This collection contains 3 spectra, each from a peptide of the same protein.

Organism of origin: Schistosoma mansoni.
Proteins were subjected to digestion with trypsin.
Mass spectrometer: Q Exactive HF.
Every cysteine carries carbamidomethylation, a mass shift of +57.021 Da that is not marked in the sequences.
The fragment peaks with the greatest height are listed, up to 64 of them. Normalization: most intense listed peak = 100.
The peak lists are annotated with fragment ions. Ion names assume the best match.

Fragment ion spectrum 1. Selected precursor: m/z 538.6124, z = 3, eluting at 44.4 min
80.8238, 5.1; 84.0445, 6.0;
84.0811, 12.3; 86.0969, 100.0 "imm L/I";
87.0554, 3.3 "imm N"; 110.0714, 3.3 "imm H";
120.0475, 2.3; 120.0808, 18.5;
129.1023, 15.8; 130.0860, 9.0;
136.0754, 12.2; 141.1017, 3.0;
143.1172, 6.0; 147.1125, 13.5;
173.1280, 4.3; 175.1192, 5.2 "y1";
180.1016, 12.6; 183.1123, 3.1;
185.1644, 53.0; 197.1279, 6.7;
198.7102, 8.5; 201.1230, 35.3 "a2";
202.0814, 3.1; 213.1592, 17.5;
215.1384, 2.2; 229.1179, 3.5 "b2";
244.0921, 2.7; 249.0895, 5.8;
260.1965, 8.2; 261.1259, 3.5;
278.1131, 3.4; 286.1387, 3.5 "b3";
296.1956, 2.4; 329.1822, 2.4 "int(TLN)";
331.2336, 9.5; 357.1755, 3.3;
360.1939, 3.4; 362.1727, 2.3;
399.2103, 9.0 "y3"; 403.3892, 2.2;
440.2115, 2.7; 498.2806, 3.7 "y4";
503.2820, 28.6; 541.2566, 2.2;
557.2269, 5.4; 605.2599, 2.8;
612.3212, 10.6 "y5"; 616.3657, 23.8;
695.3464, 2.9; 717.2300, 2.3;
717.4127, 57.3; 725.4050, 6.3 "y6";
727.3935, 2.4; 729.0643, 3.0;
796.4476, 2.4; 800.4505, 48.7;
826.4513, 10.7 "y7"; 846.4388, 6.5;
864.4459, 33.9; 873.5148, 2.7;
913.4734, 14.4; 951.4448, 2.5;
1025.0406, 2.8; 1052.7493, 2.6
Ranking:
1. DLGTNSLSTLNVHSR (99%)
Further peaks fit a co-eluting peptide: VLM[+15.9949]TLGDAIK, charge 2, m/z 538.80; its peaks: 147.1125: y1 | 213.1592: b2 | 260.1965: y2 | 331.2336: y3 | 360.1939: b3 | 503.2820: y5 | 616.3657: y6 | 717.4127: y7 | 864.4459: y8

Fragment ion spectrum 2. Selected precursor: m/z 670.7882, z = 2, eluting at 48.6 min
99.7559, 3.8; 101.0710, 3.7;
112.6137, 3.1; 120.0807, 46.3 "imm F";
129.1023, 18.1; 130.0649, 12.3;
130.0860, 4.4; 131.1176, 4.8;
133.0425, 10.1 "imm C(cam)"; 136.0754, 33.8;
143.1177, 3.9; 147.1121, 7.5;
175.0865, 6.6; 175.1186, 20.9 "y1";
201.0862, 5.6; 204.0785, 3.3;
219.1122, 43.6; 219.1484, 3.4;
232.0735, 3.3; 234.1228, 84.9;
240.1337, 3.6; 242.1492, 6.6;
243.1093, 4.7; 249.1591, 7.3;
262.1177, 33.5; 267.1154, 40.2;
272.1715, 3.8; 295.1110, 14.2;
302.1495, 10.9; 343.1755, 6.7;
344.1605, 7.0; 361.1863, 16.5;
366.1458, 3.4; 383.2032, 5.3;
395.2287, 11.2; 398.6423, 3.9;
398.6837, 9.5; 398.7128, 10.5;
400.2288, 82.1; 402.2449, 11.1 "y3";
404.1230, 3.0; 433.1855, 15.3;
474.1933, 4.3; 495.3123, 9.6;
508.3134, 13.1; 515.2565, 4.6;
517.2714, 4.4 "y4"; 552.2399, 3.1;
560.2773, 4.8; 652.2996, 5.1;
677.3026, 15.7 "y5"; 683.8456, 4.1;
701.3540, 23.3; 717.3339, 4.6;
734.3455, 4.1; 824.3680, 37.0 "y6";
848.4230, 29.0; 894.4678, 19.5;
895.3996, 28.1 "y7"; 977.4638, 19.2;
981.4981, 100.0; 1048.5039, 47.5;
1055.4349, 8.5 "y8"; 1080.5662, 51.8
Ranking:
1. GDLCAFCDINR (99%)
Further peaks fit a co-eluting peptide: NFVSGSNQLFTK, charge 2, m/z 671.34; its peaks: 147.1121: y1 | 262.1177: b2 | 361.1863: b3 | 395.2287: y3 | 508.3134: y4 | 894.4678: y8 | 981.4981: y9 | 1080.5662: y10

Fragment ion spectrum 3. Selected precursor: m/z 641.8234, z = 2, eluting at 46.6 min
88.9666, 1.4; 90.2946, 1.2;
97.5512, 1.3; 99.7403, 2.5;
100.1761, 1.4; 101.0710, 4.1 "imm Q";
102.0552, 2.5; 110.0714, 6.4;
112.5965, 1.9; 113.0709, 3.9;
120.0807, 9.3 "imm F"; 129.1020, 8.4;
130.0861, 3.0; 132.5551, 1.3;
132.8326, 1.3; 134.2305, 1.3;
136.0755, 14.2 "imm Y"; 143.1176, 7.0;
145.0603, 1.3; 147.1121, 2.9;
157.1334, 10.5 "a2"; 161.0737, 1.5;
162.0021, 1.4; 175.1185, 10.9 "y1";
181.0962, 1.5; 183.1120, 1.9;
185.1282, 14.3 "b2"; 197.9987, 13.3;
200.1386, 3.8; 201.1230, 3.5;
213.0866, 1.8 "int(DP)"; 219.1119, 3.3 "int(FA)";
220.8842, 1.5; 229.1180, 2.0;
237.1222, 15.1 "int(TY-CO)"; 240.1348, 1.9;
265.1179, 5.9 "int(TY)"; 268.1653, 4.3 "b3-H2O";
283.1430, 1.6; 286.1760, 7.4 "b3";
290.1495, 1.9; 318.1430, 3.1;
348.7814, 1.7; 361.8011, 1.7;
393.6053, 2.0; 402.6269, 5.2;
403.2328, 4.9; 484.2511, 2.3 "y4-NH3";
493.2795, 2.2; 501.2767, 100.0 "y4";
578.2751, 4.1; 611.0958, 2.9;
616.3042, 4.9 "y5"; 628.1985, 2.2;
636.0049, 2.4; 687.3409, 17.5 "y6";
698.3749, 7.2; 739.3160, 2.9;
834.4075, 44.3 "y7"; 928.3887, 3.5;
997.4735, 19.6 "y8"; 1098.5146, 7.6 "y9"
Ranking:
1. LATYFADPTQR (99%)

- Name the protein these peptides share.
  HECT-type E3 ubiquitin transferase (A0A3Q0KSC8).